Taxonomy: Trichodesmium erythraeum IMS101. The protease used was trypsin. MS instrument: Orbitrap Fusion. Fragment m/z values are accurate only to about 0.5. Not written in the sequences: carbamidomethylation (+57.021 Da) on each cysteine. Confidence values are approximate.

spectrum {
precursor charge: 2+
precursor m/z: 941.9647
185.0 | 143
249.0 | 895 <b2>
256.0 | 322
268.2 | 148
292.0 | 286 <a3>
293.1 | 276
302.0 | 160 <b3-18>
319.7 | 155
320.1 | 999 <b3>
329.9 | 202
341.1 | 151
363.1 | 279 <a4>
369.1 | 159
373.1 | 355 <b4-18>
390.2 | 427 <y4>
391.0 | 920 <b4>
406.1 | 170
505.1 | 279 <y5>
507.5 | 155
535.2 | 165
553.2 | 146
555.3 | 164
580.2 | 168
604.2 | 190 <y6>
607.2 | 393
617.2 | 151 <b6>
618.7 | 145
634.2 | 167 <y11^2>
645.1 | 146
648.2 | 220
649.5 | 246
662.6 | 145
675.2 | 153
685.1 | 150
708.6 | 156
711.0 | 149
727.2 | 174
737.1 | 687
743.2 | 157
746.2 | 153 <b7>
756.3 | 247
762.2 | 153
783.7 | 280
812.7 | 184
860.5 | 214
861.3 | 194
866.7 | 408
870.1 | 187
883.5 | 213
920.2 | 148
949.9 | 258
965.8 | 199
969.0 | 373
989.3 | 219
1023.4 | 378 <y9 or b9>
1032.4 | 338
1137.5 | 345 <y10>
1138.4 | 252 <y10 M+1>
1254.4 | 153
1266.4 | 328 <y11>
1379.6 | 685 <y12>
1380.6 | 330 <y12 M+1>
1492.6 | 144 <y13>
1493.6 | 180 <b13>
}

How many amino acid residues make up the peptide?
The peptide has 17 residues.

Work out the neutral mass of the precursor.
A neutral mass of 1881.915 Da follows from (m/z − 1.00728) × 2.

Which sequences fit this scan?
TM(ox)AAILENYQQVDGSVK
Estimated confidence: almost certain

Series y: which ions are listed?
y4, y5, y6, y10, y11, y12 and y13.

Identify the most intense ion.
m/z 320.1 represents b3, namely the first 3 residues (TMA), charge 1+.